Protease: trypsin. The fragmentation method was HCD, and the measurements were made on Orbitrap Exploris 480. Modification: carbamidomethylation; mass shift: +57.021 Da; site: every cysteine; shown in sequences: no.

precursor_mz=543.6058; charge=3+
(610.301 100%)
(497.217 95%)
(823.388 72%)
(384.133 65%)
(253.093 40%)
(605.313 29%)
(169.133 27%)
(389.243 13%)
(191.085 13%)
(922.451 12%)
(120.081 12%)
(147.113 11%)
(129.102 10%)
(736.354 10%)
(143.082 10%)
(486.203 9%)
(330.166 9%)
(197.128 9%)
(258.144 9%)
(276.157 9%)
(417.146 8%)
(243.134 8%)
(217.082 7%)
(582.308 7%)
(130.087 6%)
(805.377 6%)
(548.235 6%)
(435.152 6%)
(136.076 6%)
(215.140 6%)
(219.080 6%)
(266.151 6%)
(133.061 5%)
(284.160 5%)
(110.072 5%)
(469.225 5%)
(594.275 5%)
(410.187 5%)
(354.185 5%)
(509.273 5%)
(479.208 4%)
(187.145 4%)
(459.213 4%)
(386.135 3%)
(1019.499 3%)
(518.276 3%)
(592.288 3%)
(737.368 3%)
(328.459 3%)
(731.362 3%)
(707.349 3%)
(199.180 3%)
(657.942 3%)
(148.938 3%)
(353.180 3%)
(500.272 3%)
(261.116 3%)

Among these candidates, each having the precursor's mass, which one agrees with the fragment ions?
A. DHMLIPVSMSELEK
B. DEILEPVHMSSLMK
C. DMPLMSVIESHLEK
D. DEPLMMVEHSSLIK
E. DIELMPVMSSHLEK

The peptide is DHMLIPVSMSELEK (A). The counts of b and y ions that match are 15 for A, 1 for B, 3 for C, 2 for D and 3 for E.

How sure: 99%
Ions assigned: 147.113 (y1) | 276.157 (y2) | 389.243 (y3) | 518.276 (y4) | 605.313 (y5) | 736.354 (y6) | 823.388 (y7) | 922.451 (y8) | 1019.499 (y9) | 253.093 (b2) | 384.133 (b3) | 497.217 (b4) | 610.301 (b5) | 707.349 (b6) | 354.185 (b6++) | 129.102 (y1-H2O) | 130.087 (y1-NH3) | 258.144 (y2-H2O) | 500.272 (y4-H2O) | 805.377 (y7-H2O) | 479.208 (b4-H2O) | 592.288 (b5-H2O) | 469.225 (a4) | 582.308 (a5) | 169.133 (internal-PV-CO) | 191.085 (internal-SM-CO) | 197.128 (internal-PV) | 215.140 (internal-EL-CO) | 217.082 (internal-SE) | 219.080 (internal-SM) | 243.134 (internal-EL) | 266.151 (internal-PVS-H2O) | 284.160 (internal-PVS) | 330.166 (internal-SEL) | 435.152 (internal-SMSE) | 110.072 (imm(H))